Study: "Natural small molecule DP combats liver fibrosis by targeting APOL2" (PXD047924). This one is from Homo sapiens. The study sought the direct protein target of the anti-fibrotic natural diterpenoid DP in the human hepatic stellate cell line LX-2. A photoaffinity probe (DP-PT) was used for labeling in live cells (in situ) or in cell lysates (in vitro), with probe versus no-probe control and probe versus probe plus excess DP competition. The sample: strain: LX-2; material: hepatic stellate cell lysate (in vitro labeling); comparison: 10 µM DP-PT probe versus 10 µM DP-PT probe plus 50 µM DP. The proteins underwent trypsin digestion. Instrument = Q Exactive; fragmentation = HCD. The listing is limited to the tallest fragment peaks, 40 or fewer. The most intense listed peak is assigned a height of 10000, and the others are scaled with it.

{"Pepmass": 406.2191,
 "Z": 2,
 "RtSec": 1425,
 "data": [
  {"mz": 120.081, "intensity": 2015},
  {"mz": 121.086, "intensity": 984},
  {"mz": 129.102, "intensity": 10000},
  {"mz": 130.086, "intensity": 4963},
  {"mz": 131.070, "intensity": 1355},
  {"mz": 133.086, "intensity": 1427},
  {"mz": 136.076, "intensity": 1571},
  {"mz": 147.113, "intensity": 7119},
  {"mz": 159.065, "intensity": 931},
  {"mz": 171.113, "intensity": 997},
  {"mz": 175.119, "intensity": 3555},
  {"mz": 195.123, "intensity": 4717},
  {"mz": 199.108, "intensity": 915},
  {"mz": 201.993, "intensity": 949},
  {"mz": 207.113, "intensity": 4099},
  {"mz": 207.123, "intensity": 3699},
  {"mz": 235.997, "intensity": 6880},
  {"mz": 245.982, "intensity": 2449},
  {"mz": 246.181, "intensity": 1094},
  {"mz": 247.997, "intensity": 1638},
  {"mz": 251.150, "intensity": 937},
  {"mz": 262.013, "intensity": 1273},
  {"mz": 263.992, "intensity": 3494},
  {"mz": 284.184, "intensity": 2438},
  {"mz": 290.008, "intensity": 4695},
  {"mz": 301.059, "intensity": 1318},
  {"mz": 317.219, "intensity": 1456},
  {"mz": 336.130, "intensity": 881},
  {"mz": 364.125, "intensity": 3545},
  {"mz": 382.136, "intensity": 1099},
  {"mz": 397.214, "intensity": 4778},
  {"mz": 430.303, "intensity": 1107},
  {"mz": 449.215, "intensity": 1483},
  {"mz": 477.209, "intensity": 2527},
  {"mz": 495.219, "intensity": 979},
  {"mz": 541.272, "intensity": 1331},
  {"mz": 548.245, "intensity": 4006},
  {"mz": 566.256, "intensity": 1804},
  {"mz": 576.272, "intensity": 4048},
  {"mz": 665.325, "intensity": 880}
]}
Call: EDHLAVK
Certainty: 0.99
Alternatives: none in contention
Modified residues: none
Calculated mass: 810.4236 Da
Precursor error: +0.1 ppm
Explained intensity: 45%
Bonds covered: 5 of 6
Stretches of unproven order: E1-D2
Marked peaks: 129.102: y1-18, 130.086: y1-17, 147.113: y1, 246.181: y2, 284.184: y5^2, 317.219: y3, 364.125: b3-18, 382.136: b3, 397.214: p-18^2, 430.303: y4, 477.209: b4-18, 495.219: b4, 548.245: b5-18, 566.256: b5, 665.325: b6